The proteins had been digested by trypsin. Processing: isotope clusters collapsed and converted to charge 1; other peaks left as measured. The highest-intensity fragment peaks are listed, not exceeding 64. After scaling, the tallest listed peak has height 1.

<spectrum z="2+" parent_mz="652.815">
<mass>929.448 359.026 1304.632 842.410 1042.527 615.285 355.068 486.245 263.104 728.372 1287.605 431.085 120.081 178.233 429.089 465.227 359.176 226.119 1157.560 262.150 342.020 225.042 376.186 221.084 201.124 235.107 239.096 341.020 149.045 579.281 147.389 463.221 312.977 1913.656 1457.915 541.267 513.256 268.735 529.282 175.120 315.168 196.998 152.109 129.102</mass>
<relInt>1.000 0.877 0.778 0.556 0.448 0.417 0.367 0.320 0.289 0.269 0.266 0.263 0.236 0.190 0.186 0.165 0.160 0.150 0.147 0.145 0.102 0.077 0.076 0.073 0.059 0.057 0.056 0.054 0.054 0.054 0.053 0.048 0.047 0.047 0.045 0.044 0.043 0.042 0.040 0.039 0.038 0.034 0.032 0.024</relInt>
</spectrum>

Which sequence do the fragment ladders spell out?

Precursor: m/z 652.815; charge: 2+; neutral mass: 1303.615 Da.

y ions, from the C-terminus, starting at water plus a proton (19.018):
y1 175.120: +156.102 = R
y2 262.150: +87.030 = S
y4 486.245: +224.095 = a gap that could be H + S
y5 615.285: +129.040 = E
y6 728.372: +113.087 = L/I
y7 842.410: +114.038 = N
y8 929.448: +87.038 = S
y9 1042.527: +113.079 = L/I
y10 1157.560: +115.033 = D
From the last y ion to the intact peptide (MH+): 147.06 = F

Series: b; read from: N-terminus; start: a proton (1.007):
b2 263.104: +262.097 = a gap that could be D + F, or M + M
b3 376.186: +113.082 = L/I
b4 463.221: +87.035 = S

These singly charged ions give only part of the sequence: FDLSNLE[224.095 Da]SR. Leu and Ile weigh the same, so both are written L.

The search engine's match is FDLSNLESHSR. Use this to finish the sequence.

Gap 224.095 -> SH (224.091)
Total: 1303.616 Da calculated, 1303.615 Da from the precursor.

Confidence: 0.99
Matched peaks:
  120.08 F immonium
  175.12 y1
  201.12 internal LS
  235.11 a2
  262.15 y2
  263.10 b2
  315.17 internal LSN
  376.19 b3
  463.22 b4
  465.23 y8^2
  486.25 y4
  513.26 y9-NH3^2
  579.28 y10^2
  615.29 y5
  728.37 y6
  842.41 y7
  929.45 y8
  1042.53 y9
  1157.56 y10
  1304.63 precursor